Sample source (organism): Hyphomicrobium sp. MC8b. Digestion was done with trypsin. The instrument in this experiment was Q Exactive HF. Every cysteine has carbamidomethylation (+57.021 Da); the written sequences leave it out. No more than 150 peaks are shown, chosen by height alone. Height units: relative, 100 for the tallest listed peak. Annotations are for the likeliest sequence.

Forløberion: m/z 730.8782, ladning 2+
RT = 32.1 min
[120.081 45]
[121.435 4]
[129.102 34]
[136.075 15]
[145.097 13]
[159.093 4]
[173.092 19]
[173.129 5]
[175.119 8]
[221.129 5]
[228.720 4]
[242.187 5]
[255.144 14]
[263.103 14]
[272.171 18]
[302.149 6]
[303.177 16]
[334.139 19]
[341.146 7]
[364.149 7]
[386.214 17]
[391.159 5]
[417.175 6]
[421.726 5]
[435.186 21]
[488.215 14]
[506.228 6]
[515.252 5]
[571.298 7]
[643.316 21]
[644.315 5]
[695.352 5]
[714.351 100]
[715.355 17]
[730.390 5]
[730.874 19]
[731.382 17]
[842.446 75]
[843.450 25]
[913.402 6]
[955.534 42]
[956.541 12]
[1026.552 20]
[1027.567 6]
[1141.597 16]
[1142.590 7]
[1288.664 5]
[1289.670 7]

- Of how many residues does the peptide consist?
  Peptide length = 13 residues.

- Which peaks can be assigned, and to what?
  m/z 175.119: y1 +R
m/z 272.171: y2 +P
m/z 386.214: y3 +N
m/z 515.252: y4 +E
m/z 643.316: y5 +Q
m/z 714.351: y6 +A
m/z 842.446: y7 +K
m/z 421.726: y7^2
m/z 955.534: y8 +L
m/z 1026.552: y9 +A
m/z 1141.597: y10 +D
m/z 571.298: y10^2
m/z 1288.664: y11 +F
m/z 695.352: y12^2 +T
m/z 173.092: b2 +AT
m/z 435.186: b4 +FD
m/z 506.228: b5 +A
m/z 255.144: y2-NH3
m/z 302.149: b3-H2O
m/z 417.175: b4-H2O
m/z 488.215: b5-H2O
m/z 145.097: a2
m/z 730.874: precursor^2
m/z 242.187: int LK
m/z 263.103: int FD
m/z 334.139: int FDA
m/z 341.146: int ENP
m/z 364.149: int TFD
m/z 120.081: immonium F
m/z 644.315: y5 M+1
m/z 715.355: y6 M+1
m/z 731.382: precursor^2 M+1
m/z 843.450: y7 M+1
m/z 956.541: y8 M+1
m/z 1289.670: y11 M+1

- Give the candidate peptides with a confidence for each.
  1. ATFDALKAQENPR (0.99)

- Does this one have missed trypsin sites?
  1 in total, after K7.

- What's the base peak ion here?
  The peak at m/z 714.351 is assigned to y6, which represents the last 6 residues (AQENPR), charge 1+.